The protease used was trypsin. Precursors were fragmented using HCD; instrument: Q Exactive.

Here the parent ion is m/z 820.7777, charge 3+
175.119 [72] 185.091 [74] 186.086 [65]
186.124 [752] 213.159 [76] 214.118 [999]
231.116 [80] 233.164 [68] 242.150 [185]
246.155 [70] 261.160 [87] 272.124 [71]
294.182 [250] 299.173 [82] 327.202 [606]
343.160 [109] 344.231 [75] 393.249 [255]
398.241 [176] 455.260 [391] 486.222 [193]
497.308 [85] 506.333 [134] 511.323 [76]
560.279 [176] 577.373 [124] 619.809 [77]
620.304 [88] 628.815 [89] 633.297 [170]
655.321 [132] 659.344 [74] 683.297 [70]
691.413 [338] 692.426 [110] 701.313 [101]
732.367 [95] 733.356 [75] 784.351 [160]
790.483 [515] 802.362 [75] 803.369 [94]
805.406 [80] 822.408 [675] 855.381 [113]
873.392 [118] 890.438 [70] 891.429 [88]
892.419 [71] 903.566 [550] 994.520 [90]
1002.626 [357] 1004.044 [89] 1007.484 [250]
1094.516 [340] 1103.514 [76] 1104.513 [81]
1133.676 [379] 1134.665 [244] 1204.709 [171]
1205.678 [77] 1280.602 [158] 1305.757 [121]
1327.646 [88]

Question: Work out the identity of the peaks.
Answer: y2 +FK 294.18 | y3 +V 393.25 | y4 +I 506.33 | y5 +A 577.37 | y6 +N 691.41 | y7 +V 790.48 | y8 +L 903.57 | y9 +V 1002.63 | y10 +M 1133.68 | y11 +A 1204.71 | y12 +T 1305.76 | b2 +NV 214.12 | b3 +L 327.20 | b4 +Q 455.26 | b13 1327.65 | y19-H2O^2 994.52 | a2 186.12 | internal PS 185.09 | internal NA 186.09 | internal VL 213.16 | internal MV 231.12 | internal LQ 242.15 | internal PSS 272.12 | internal NAI 299.17 | internal LVNA 398.24 | internal PSSVD 486.22

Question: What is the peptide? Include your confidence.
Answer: NVLQPSSVDSQTAMVLVNAIVFK
Confidence: 99%